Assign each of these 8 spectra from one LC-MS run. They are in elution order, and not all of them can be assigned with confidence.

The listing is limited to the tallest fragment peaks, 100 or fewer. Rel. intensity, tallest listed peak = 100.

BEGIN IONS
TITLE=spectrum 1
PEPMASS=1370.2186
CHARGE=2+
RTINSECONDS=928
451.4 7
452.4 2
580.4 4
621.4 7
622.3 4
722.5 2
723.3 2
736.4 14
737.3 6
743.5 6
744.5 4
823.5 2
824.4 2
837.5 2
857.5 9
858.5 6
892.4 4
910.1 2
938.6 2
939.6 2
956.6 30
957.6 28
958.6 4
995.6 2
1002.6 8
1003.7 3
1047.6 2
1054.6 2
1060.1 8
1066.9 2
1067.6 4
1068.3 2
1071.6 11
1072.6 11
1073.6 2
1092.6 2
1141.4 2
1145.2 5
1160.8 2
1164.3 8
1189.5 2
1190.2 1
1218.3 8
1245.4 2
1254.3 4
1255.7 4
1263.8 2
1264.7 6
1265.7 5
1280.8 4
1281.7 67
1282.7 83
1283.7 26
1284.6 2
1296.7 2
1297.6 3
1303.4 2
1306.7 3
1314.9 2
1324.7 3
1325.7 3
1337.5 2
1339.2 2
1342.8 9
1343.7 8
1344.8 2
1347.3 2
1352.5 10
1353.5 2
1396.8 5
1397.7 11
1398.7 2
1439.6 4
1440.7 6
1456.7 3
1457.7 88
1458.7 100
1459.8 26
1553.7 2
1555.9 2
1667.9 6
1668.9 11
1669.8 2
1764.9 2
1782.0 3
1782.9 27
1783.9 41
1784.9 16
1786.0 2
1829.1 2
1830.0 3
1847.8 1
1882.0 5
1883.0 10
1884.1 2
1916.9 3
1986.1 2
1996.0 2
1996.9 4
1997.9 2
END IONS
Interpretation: [TMTpro]-GGSDDSSK[TMTpro]DPIDVN[Deamidated]YEK[TMTpro]
Certainty: 0.55
Also possible: [TMTpro]-GGSDDSSK[TMTpro]DPIDVNYEK[TMTpro] selected as M+1 (0.35)
Protein: Poly [ADP-ribose] polymerase 1 (PARP1, P09874)
Position in protein: 780-796
Organism: Homo sapiens
Marked peaks under the best match: 1458.7: b9 isotope, 1457.7: b9, 1282.7: y8, 1782.9: b12, 1283.7: y8 isotope, 736.4: b5, 1072.6: y6, 1071.6: b15-H2O(2+), 1397.7: y9, 1342.8: b8, 1060.1: y13(2+), 1343.7: b8 isotope, 1002.6: y12(2+), 451.4: y1, 621.4: b4, 1667.9: b11, 737.3: b5 isotope, 1264.7: y8-H2O, 743.5: y3, 1440.7: b9-NH3, 858.5: y4, 1882.0: b13, 892.4: b7-H2O, 580.4: y2, 1996.9: b14, 744.5: y3 isotope, 1325.7: b8-NH3, 1324.7: b8-H2O, 1830.0: y10, 939.6: y5-H2O, 1997.9: b14 isotope, 1073.6: y6 isotope, 823.5: b6, 1054.6: y6-H2O, 452.4: y1 isotope, 1986.1: y12-H2O, 1398.7: y9 isotope

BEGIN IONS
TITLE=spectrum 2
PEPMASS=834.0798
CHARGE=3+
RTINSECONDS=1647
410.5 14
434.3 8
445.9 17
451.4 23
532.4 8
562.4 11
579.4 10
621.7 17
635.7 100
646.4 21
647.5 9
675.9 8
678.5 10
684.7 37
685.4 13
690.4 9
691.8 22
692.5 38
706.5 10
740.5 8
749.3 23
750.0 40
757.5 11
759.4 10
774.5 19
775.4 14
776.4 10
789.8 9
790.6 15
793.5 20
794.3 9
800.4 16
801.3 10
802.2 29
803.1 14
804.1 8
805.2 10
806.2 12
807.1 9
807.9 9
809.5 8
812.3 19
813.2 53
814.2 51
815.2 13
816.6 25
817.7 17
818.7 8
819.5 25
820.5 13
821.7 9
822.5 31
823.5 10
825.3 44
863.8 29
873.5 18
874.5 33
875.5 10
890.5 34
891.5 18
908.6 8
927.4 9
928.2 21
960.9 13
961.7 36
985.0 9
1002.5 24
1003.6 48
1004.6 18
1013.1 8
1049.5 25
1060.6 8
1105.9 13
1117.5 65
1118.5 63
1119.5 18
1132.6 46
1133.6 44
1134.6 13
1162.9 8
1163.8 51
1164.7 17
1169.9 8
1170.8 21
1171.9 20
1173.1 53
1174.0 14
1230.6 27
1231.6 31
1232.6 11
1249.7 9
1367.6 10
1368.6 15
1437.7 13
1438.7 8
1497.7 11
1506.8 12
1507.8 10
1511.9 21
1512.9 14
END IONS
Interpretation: [TMTpro]-EQQ[Deamidated]EAIEHIDEVQNEIDR
Certainty: 0.50
Also possible: [TMTpro]-EQ[Deamidated]QEAIEHIDEVQNEIDR (0.15); something unlisted (0.35)
Marked peaks under the best match: 635.7: b8(2+), 1117.5: y9, 1163.8: b17(2+), 750.0: b10(2+), 692.5: b9(2+), 684.7: y11(2+), 1230.6: y10, 1049.5: b15(2+), 1002.5: y8, 646.4: y5, 928.2: b13(2+), 774.5: y6, 873.5: y7, 562.4: b2, 1367.6: y11, 647.5: y5 isotope, 985.0: b14(2+), 434.3: b1, 532.4: y4

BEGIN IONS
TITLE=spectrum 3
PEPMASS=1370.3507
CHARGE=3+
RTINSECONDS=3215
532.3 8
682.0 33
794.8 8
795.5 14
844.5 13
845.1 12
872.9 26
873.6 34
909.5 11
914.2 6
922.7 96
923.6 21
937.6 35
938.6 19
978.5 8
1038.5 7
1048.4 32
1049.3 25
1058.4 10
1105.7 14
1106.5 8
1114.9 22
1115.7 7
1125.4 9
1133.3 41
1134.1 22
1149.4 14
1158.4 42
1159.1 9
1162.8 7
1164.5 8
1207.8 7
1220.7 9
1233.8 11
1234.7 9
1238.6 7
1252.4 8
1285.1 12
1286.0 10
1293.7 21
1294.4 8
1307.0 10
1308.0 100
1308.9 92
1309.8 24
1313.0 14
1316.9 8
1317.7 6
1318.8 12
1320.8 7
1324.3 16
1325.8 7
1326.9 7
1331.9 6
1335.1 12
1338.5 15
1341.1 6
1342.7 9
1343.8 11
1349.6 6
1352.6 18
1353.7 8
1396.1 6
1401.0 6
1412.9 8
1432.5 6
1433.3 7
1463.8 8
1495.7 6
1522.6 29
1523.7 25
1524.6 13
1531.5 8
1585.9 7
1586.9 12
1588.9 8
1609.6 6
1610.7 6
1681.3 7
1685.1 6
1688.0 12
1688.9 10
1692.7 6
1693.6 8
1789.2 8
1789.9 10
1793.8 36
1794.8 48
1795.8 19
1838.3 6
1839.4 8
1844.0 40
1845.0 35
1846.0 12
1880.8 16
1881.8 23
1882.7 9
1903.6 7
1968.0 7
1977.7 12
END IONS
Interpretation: [TMTpro]-EAK[TMTpro]PGAAEPEVGVPSSLSPSSPSSSWTETDVEER selected as M+1
Certainty: 0.99
Bonds covered: 18 of 33
Protein: 2',5'-phosphodiesterase 12 (PDE12, Q6L8Q7)
Position in protein: 200-233
Organism: Homo sapiens
Marked peaks: 922.7: b13(2+), 1794.8: y16 isotope, 1158.4: b18(2+), 1133.3: y21(2+), 1844.0: b13, 1793.8: y16, 937.6: b3, 1845.0: b13 isotope, 682.0: b8(2+), 1522.6: y13, 872.9: b12(2+), 1523.7: y13 isotope, 1114.9: b17(2+), 1293.7: b21(2+), 938.6: b3 isotope, 1880.8: y17, 1338.5: y11, 1105.7: b17-H2O(2+), 1149.4: b18-H2O(2+), 844.5: b11(2+), 1688.0: b11, 1233.8: b7, 909.5: a3, 1688.9: b11 isotope, 1058.4: b16(2+), 1342.7: b22(2+), 1234.7: b7 isotope, 1588.9: b10, 1789.2: b30(2+), 978.5: y8, 1164.5: y9, 532.3: y4, 1463.8: b25-H2O(2+), 1162.8: b6, 1610.7: y14 isotope, 1609.6: y14

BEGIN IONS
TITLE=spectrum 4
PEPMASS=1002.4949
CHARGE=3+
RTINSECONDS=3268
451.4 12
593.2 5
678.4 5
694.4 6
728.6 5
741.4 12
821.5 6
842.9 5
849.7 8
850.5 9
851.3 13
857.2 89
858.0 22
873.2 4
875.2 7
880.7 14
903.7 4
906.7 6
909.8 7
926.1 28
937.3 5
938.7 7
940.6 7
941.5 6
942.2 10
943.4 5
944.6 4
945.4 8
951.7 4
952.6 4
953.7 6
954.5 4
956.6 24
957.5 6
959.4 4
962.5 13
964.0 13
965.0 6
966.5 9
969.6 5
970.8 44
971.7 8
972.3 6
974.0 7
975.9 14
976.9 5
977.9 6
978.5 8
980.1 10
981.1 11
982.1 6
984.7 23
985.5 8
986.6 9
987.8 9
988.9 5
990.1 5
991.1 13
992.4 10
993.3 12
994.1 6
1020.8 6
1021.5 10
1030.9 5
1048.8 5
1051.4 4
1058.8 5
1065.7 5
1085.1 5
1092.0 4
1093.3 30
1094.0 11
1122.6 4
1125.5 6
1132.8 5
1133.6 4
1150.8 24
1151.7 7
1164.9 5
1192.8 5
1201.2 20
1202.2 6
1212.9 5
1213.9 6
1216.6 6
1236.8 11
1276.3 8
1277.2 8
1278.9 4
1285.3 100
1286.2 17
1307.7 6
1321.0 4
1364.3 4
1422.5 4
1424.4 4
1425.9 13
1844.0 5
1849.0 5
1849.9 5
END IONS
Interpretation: YDSAPATDGSGTALGWTVAWK[TMTpro]NNYR
Certainty: 0.99
Precursor mass error: -0.4 ppm
Bonds covered: 11 of 24
Protein: Streptavidin (P22629)
Position in protein: 84-108
Organism: Streptomyces avidinii
Marked peaks: 1285.3: y21(2+), 857.2: y21(3+), 1093.3: y17(2+), 1150.8: y18(2+), 1201.2: y19(2+), 1236.8: y20(2+), 1021.5: y15(2+), 942.2: y13(2+), 992.4: y14(2+), 1307.7: b14, 906.7: y12(2+), 1321.0: y22(2+)

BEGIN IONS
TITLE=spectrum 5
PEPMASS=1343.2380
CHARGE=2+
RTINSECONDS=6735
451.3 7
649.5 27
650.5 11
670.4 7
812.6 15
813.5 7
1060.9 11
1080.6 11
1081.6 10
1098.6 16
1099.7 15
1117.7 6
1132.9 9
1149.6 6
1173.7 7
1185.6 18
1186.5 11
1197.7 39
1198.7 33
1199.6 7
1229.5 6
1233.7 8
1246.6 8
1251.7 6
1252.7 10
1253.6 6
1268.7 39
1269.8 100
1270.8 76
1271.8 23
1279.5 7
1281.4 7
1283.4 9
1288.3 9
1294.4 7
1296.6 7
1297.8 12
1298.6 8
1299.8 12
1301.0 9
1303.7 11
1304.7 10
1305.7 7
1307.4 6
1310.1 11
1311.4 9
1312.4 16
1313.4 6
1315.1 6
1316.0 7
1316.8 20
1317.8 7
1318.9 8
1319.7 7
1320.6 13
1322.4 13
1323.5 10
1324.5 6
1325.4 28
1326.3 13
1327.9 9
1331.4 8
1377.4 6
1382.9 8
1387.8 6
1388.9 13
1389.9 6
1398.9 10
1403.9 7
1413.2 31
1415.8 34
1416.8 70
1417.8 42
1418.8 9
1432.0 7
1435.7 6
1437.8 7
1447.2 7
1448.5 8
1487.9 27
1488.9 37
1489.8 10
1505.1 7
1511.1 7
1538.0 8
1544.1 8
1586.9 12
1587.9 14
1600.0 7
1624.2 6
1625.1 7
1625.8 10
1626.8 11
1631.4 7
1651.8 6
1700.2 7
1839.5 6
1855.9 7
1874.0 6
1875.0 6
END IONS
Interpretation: [TMTpro]-YSDLTTLVAFPSSSVYPTK[TMTpro] selected as M+1
Certainty: 0.99
Bonds covered: 9 of 18
Protein: DNA replication licensing factor MCM3 (MCM3, P25205)
Position in protein: 159-177
Organism: Homo sapiens
Marked peaks: 1269.8: y9, 1270.8: y9 isotope, 1416.8: y10, 1417.8: y10 isotope, 1197.7: b8, 1268.7: b9, 1415.8: b10, 1198.7: b8 isotope, 649.5: y3, 1487.9: y11, 1098.6: b7, 812.6: y4, 1587.9: y12 isotope, 1586.9: y12, 650.5: y3 isotope, 1080.6: b7-H2O, 1252.7: y9-NH3, 451.3: y1, 670.4: b3, 1600.0: b12, 813.5: y4 isotope, 1387.8: a10, 1253.6: y9-NH3 isotope

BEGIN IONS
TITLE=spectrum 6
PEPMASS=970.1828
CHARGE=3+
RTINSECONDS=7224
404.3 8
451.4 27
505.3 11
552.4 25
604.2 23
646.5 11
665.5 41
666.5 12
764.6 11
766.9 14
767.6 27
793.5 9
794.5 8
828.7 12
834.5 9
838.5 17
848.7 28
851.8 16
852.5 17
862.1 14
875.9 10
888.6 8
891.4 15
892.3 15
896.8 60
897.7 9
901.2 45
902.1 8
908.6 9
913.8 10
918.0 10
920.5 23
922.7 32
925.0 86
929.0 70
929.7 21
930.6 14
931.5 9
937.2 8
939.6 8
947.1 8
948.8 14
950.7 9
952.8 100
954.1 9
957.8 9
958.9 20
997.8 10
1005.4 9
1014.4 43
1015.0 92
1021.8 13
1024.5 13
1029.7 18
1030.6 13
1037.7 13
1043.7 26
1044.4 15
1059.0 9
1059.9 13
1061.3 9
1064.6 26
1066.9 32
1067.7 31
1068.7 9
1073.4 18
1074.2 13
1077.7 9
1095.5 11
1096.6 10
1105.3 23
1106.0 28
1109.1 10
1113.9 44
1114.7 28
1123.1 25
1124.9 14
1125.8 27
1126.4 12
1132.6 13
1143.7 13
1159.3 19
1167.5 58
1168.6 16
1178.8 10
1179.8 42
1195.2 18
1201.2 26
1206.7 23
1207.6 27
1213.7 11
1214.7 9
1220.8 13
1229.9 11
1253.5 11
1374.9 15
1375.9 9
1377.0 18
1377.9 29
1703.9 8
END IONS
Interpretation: [TMTpro]-VLEFHFEPNDYFTNSVLTK[TMTpro]
Certainty: 0.99
Precursor mass error: -1.3 ppm
Bonds covered: 13 of 18
Protein: Nucleosome assembly protein 1-like 4 (NAP1L4, Q99733)
Position in protein: 205-223
Organism: Homo sapiens
Marked peaks: 1113.9: b16-H2O(2+), 665.5: y3, 1066.9: y7, 848.7: b11(2+), 451.4: y1, 552.4: y2, 604.2: b7(2+), 1206.7: b7, 1377.0: y9, 1029.7: b14(2+), 1073.4: b15(2+), 851.8: y5 or y12(2+), 766.9: b10(2+), 666.5: y3 isotope, 1213.7: y8, 764.6: y4, 1229.9: b18(2+), 1253.5: y18(2+), 646.5: b3, 793.5: b4, 1077.7: b6, 1214.7: y8 isotope, 404.3: b1

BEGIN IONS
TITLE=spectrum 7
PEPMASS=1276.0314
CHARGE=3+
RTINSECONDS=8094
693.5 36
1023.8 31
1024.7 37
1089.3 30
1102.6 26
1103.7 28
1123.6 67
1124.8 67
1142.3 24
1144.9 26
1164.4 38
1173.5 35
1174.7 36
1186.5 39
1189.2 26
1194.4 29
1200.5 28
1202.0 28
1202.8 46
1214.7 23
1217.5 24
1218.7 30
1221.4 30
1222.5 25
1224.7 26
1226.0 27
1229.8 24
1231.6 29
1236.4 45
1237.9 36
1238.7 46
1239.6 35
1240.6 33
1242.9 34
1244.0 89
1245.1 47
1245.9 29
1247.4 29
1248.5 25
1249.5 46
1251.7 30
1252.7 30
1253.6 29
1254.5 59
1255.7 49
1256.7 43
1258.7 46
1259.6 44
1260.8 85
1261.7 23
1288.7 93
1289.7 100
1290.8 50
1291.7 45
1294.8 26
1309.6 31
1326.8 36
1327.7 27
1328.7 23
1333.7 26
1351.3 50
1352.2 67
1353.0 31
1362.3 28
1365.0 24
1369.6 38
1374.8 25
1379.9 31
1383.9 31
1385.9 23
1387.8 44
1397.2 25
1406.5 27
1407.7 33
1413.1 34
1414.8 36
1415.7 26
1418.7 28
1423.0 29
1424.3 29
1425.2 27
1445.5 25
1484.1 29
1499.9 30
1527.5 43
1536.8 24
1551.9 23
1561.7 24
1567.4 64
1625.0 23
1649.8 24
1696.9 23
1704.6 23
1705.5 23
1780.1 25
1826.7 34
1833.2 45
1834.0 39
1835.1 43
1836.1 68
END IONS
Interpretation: [TMTpro]-INQLSELADPLK[TMTpro]DELN[Deamidated]LADSEVDNQK[TMTpro] selected as M+1
Certainty: 0.60
Also possible: [TMTpro]-INQLSELADPLK[TMTpro]DELNLADSEVDNQK[TMTpro] selected as M+2 (0.20); [TMTpro]-IN[Deamidated]QLSELADPLK[TMTpro]DELNLADSEVDNQK[TMTpro] selected as M+1 (0.05)
Protein: Structural maintenance of chromosomes protein 6 (SMC6, Q96SB8)
Position in protein: 787-812
Organism: Homo sapiens
Marked peaks under the best match: 1288.7: b9, 1352.2: b19(2+), 1123.6: y7, 1238.7: y8, 1258.7: b17(2+), 1164.4: y15(2+), 1326.8: y18(2+), 693.5: y3, 1239.6: y8 isotope, 1173.5: b8, 1023.8: b13(2+), 1309.6: y9, 1362.3: y19(2+), 1418.7: y20(2+), 1202.0: b16(2+), 1102.6: b7, 1144.9: b15(2+), 1704.6: y25(2+), 1385.9: b10

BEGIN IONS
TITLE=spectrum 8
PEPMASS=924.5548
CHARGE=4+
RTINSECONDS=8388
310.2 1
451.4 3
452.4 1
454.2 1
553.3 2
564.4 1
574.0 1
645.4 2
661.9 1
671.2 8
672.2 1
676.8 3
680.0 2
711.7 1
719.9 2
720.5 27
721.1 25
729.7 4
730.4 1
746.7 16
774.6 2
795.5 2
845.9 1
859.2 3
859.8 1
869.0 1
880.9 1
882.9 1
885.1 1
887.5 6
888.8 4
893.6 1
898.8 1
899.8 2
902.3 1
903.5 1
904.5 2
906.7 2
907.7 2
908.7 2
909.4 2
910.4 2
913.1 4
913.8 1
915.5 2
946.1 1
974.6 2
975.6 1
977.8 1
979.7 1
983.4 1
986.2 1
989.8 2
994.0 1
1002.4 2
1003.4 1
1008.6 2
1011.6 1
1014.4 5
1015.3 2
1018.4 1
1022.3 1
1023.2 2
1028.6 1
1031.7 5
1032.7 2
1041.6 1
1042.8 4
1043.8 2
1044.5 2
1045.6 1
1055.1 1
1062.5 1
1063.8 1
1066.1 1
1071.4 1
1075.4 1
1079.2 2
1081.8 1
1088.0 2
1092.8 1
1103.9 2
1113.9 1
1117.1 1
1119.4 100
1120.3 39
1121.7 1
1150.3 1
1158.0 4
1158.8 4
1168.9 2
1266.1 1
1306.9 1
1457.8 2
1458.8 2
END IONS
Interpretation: [TMTpro]-NLLEISGPETVPLPNVPSIALPSK[TMTpro]PAK[TMTpro] selected as M+1
Certainty: 0.90
Also possible: [TMTpro]-NLLEISGPETVPLPN[Deamidated]VPSIALPSK[TMTpro]PAK[TMTpro] (0.05)
Bonds covered: 8 of 26
Protein: Charged multivesicular body protein 4b (CHMP4B, Q9H444)
Position in protein: 179-205
Organism: Homo sapiens
Marked peaks under the best match: 1119.4: y16(2+), 720.5: b11-H2O(2+), 746.7: y16(3+), 887.5: b5, 1031.7: b7, 859.2: y11(2+), 676.8: y14(3+), 451.4: y1, 907.7: y21(3+), 974.6: b6, 774.6: b4, 1458.8: b11 isotope, 1032.7: b7 isotope, 1457.8: b11, 975.6: b6 isotope, 452.4: y1 isotope

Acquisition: The sample is from Homo sapiens. Recorded for this sample: strain: HEK293T; material: cultured cells; extract: AHA-labelled newly synthesized proteins, streptavidin enrichment. The digestion used trypsin. Instrument and fragmentation method: Orbitrap Fusion Lumos, CID. Low-resolution MS/MS; allow 0.5 m/z on fragment masses.